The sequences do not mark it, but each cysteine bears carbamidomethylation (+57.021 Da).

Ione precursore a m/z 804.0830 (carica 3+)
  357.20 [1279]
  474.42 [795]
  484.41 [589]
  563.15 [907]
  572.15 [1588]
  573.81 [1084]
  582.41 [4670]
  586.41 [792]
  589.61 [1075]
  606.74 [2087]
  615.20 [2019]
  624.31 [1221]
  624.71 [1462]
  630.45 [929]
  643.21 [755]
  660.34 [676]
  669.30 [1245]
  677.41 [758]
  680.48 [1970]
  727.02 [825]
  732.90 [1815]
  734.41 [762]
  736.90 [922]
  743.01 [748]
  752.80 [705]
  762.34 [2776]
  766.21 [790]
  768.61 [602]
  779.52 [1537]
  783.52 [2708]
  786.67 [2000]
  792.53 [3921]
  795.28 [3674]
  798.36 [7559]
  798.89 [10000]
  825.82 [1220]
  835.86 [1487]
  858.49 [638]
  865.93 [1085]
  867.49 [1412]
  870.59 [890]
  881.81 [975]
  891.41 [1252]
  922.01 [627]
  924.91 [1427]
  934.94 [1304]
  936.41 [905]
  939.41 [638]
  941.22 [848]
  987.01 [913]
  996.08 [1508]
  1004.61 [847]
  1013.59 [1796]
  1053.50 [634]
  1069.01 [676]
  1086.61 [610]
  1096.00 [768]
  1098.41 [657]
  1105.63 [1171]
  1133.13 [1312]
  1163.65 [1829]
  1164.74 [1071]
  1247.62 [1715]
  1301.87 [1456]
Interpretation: TTALDKLGSWSSPTGEVFLDGTK, probability 99%
Precursor mass error: +8.6 ppm; Share of listed intensity explained: 40%; Cleavages seen: 10 of 22; Source protein: Acyl-CoA dehydrogenase (acdB_3, A0A5K8A1H6); Position in protein: 197-219; Observed mass: 2409.227 Da; Order taken from the database: L4-K6, L7-W10, P13-E16, G21-K23
Peak assignments: 484.41 [b5-H2O], 582.41 [y11²⁺], 624.71 [b12²⁺], 630.45 [b6], 660.34 [y13-H2O²⁺], 669.30 [y13²⁺], 680.48 [y6], 736.90 [y21³⁺], 743.01 [b15-H2O²⁺], 762.34 [y14²⁺ or y7-NH3], 779.52 [y7], 783.52 [b8-NH3], 798.36 [p-H2O³⁺], 865.93 [b17²⁺], 870.59 [b9-NH3], 891.41 [y17²⁺ or y8-NH3], 939.41 [b18²⁺], 996.08 [b19²⁺], 1053.50 [b20²⁺], 1069.01 [y20²⁺], 1163.65 [y11], 1164.74 [y11 M+1], 1247.62 [b12]

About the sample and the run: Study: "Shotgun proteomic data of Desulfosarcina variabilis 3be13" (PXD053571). Organism(s): Desulfosarcina variabilis str. Montpellier. Experimental condition: strain: 3be13; material: cell pellet. For digestion, trypsin was used. For these measurements the instrument was Bruker Daltonics amaZon series. Fragment masses are of low resolution, good to about 0.5 m/z.